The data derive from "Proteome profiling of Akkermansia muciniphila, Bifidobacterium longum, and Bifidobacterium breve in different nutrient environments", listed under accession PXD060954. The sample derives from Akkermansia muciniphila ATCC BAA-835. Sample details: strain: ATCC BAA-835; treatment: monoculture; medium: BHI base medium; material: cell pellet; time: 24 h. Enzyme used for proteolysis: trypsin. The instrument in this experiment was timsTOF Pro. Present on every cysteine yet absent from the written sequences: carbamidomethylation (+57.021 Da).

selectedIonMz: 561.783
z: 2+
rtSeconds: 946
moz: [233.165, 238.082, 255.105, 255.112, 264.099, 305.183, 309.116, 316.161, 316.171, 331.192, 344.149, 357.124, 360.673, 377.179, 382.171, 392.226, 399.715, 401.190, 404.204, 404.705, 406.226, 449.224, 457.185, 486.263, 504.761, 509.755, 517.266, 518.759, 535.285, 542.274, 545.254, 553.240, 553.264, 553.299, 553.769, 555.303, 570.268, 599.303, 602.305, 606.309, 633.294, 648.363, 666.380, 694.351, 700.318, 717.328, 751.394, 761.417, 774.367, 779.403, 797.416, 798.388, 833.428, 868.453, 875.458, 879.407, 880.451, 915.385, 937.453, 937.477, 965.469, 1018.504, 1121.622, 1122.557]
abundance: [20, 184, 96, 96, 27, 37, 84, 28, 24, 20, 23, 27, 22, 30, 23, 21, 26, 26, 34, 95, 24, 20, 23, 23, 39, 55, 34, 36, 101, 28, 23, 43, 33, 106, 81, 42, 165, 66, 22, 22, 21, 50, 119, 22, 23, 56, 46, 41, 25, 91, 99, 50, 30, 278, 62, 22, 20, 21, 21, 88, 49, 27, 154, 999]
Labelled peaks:
m/z 238.082: b3-NH3
m/z 255.112: b3
m/z 305.183: y3
m/z 309.116: b4-NH3
m/z 406.226: y4
m/z 457.185: b5
m/z 504.761: y10²⁺
m/z 535.285: y5-H2O
m/z 542.274: a6
m/z 553.240: b6-NH3
m/z 553.264: precursor-NH3²⁺
m/z 553.299: y5
m/z 570.268: b6
m/z 648.363: y6-H2O
m/z 666.380: y6
m/z 700.318: b7-NH3
m/z 717.328: b7
m/z 779.403: y7-H2O
m/z 797.416: y7
m/z 868.453: y8
m/z 937.477: y9
m/z 1122.557: precursor
Putative peptide: NAS(-18.01)AMLFTSAK
Chance of being right: 90%
Modifications: dehydration on S3
Bonds covered: 8 of 10
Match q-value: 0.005
Organism: Akkermansia muciniphila
Observed mass: 1121.551 Da
Residues whose order the peaks leave open: S9-K11